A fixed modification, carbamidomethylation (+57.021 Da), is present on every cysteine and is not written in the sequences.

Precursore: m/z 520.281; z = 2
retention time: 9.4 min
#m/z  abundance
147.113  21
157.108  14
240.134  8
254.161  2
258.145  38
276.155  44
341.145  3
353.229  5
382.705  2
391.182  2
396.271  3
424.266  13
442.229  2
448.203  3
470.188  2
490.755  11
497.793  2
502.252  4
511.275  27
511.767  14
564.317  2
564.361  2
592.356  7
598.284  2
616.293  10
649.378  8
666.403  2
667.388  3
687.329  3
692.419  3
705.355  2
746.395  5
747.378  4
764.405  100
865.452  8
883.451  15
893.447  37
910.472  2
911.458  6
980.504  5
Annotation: {"147.113": "y1 +K", "276.155": "y2 +E", "391.182": "y3 +D", "448.203": "y4 +G", "616.293": "y6 +PA", "687.329": "y7 +A", "883.451": "y9 +PV", "442.229": "y9^2", "254.161": "b2 +RP", "353.229": "b3 +V", "424.266": "b4 +A", "592.356": "b6 +PA", "649.378": "b7 +G", "764.405": "b8 +D", "382.705": "b8^2", "893.447": "b9 +E", "258.145": "y2-18", "598.284": "y6-18", "746.395": "b8-18", "747.378": "b8-17", "396.271": "a4", "564.361": "a6", "865.452": "a9", "511.275": "p-18^2", "511.767": "p-17^2", "240.134": "internal APA", "341.145": "internal PAGD", "470.188": "internal PAGDE"}
Matches: {"RPVAPAGDEK": "99%"}
PTMs: none
Calculated monoisotopic mass: 1038.5458 Da
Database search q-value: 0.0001
Source protein: non-specific serine/threonine protein kinase (TGME49_253440, S8FAN7)
Residues: 727-736
Taxon: Toxoplasma gondii
Order not fixed by the main ion series: P5-A6

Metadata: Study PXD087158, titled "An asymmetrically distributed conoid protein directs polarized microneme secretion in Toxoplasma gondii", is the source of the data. Derived from Toxoplasma gondii ME49. Biotinylated proteins enriched on streptavidin magnetic beads, separated by SDS-PAGE, in-gel reduced, alkylated and trypsin-digested; peptides analysed by LC-MS/MS on Orbitrap Astral and Orbitrap Eclipse. The peptides come from proteins digested with trypsin.